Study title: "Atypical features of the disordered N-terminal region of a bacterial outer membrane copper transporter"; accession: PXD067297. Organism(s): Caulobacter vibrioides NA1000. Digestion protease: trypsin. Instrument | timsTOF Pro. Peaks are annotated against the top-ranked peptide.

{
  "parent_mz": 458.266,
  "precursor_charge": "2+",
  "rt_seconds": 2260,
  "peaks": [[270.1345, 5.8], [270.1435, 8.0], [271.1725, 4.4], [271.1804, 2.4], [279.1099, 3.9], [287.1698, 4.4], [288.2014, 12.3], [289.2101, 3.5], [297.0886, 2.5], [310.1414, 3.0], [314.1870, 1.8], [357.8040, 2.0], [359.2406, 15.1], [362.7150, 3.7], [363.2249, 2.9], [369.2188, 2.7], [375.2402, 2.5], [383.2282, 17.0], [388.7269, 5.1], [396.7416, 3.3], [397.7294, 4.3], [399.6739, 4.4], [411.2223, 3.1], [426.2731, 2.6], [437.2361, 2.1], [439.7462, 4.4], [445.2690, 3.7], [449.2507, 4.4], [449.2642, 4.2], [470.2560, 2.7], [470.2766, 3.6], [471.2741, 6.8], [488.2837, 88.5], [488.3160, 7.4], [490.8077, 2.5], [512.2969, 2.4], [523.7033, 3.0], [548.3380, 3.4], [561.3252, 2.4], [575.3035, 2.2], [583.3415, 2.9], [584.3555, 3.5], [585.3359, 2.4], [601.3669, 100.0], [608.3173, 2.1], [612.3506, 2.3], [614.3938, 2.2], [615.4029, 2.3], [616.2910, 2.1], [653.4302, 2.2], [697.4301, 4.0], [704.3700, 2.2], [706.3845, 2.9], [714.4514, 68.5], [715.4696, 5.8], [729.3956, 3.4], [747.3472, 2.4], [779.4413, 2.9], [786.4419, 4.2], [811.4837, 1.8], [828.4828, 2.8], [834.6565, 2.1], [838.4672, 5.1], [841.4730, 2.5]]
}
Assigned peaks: 288.20 is y2, 359.24 is y3, 488.28 is y4, 601.37 is y5, 714.45 is y6, 470.28 is y4-H2O, 697.43 is y6-NH3, 411.22 is b4-NH3, 287.17 is a3, 449.26 is precursor-H2O²⁺
Putative peptide: SNLLEALR - 99%
Elemental formula: C39H70N12O13
Protein: Chromosome partition protein Smc (smc, B8GZ28)
Precursor neutral mass: 914.517 Da